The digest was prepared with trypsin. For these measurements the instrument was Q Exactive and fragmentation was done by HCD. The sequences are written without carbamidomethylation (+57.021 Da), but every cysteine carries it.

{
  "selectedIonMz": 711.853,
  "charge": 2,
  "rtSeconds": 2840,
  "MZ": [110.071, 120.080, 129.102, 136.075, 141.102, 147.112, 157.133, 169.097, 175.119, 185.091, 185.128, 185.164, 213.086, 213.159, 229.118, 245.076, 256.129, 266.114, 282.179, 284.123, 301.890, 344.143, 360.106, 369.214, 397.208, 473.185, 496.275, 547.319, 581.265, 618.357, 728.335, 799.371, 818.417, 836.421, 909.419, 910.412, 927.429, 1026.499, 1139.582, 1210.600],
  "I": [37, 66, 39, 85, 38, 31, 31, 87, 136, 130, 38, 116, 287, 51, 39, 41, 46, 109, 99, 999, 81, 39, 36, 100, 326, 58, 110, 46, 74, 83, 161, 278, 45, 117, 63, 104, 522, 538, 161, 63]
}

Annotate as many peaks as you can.
b3 284.12
y8 1026.50
y7 927.43
b4 397.21
b2 213.09
y6 799.37
y5 728.34
y9 1139.58
y1 175.12
a2 185.09
internal LV-CO 185.16
b5 496.28
b3-H2O 266.11
a4 369.21
internal PAL 282.18
internal PA 169.10
Imm-Y 136.08
y4 581.27
Imm-F 120.08
y7-H2O 909.42
internal LV 213.16
a3 256.13
internal AL 185.13
internal PA-CO 141.10
internal AL-CO 157.13

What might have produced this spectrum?
DPALVQAFYNER
Est. probability: 0.99

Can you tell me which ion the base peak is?
The peak at m/z 284.123 is assigned to b3, which represents the first 3 residues (DPA), charge 1+.

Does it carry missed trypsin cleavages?
Count: 0.